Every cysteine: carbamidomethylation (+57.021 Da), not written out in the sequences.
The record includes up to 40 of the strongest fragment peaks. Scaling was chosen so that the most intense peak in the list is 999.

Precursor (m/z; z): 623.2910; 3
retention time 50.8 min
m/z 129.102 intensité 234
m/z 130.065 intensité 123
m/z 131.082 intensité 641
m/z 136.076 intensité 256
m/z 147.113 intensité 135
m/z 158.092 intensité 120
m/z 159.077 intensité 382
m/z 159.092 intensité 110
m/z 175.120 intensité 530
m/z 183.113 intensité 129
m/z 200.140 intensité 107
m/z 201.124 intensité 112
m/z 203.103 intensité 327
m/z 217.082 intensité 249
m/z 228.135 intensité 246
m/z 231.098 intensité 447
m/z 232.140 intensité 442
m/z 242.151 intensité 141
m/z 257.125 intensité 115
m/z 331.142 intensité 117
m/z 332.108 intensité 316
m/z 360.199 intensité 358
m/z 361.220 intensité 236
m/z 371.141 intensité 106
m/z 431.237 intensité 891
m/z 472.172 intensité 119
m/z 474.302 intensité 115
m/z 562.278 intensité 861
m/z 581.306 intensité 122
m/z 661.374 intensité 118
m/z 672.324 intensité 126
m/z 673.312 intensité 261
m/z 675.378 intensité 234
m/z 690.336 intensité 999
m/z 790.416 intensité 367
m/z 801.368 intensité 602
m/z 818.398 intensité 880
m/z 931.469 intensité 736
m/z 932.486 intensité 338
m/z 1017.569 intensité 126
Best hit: SASEDFNSVIQQMAQGR
Assignment confidence: very high
Mods: none; Elemental formula: C76H122N24O29S; Precursor error: -1.0 ppm; Bonds covered: 9 of 16; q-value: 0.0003; Protein: InaD-like protein (Patj, Q63ZW7); Location: 114-130; Protein's organism: Mus musculus; Residues whose order the peaks leave open: S1-A2, S3-V9
Matched peaks:
m/z 129.102 intensité 234 (?)
m/z 130.065 intensité 123 (?)
m/z 131.082 intensité 641 (a2)
m/z 136.076 intensité 256 (?)
m/z 147.113 intensité 135 (?)
m/z 158.092 intensité 120 (y1-NH3)
m/z 159.077 intensité 382 (b2)
m/z 159.092 intensité 110 (?)
m/z 175.120 intensité 530 (y1)
m/z 183.113 intensité 129 (?)
m/z 200.140 intensité 107 (?)
m/z 201.124 intensité 112 (?)
m/z 203.103 intensité 327 (?)
m/z 217.082 intensité 249 (internal SE)
m/z 228.135 intensité 246 (?)
m/z 231.098 intensité 447 (?)
m/z 232.140 intensité 442 (y2)
m/z 242.151 intensité 141 (internal IQ)
m/z 257.125 intensité 115 (internal QQ)
m/z 331.142 intensité 117 (internal QMA)
m/z 332.108 intensité 316 (internal SED)
m/z 360.199 intensité 358 (y3)
m/z 361.220 intensité 236 (?)
m/z 371.141 intensité 106 (?)
m/z 431.237 intensité 891 (y4)
m/z 472.172 intensité 119 (b5-H2O)
m/z 474.302 intensité 115 (?)
m/z 562.278 intensité 861 (y5)
m/z 581.306 intensité 122 (?)
m/z 661.374 intensité 118 (?)
m/z 672.324 intensité 126 (?)
m/z 673.312 intensité 261 (y6-NH3)
m/z 675.378 intensité 234 (?)
m/z 690.336 intensité 999 (y6)
m/z 790.416 intensité 367 (?)
m/z 801.368 intensité 602 (y7-NH3)
m/z 818.398 intensité 880 (y7)
m/z 931.469 intensité 736 (y8)
m/z 932.486 intensité 338 (?)
m/z 1017.569 intensité 126 (?)

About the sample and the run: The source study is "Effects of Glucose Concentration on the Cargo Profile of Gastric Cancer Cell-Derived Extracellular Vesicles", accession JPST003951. The sample was taken from Mus musculus. The study asks how glucose availability shapes the cargo of extracellular vesicles released by gastric cancer cells. GAN-KP mouse gastric cancer cells were cultured in normal glucose, high glucose or long-term high glucose (a model of chronic diabetes), and EVs from the conditioned media were profiled by proteomics and transcriptomics. The sample: strain: GAN-KP gastric cancer cells; material: extracellular vesicles from conditioned medium. Digestion protease: trypsin. The data come from Q Exactive.